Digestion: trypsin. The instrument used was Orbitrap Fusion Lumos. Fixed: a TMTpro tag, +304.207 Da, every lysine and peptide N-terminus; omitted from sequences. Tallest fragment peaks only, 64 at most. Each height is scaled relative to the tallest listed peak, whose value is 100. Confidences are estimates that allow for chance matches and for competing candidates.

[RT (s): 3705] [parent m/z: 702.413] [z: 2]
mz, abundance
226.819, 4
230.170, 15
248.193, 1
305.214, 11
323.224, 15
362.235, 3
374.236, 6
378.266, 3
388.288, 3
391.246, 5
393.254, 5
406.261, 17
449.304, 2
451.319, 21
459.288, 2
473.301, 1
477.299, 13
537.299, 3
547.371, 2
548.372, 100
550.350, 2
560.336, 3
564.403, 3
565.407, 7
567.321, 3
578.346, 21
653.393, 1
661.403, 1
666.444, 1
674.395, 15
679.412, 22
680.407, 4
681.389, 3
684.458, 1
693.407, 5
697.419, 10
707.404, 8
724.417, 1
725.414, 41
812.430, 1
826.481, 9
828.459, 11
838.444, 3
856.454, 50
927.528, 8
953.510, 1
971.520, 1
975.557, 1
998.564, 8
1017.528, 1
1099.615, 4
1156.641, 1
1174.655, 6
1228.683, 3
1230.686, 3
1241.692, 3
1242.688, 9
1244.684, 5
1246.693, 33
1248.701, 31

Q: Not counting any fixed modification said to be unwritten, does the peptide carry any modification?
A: The answer is no.

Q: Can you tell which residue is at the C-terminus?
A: Lysine (K)

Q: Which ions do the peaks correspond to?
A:
- 305.21: intact tag
- 378.27: a1
- 406.26: b1
- 449.30: a2
- 451.32: y1
- 459.29: b2-H2O
- 477.30: b2
- 548.37: y2
- 550.35: a3
- 560.34: b3-H2O
- 578.35: b3
- 661.40: y3-H2O
- 679.41: y3
- 693.41: precursor-H2O^2+
- 697.42: a4
- 707.40: b4-H2O
- 725.41: b4
- 826.48: y4
- 828.46: a5
- 838.44: b5-H2O
- 856.45: b5
- 927.53: y5
- 953.51: b6
- 998.56: y6

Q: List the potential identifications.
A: TATFMPK
Estimated confidence: 99%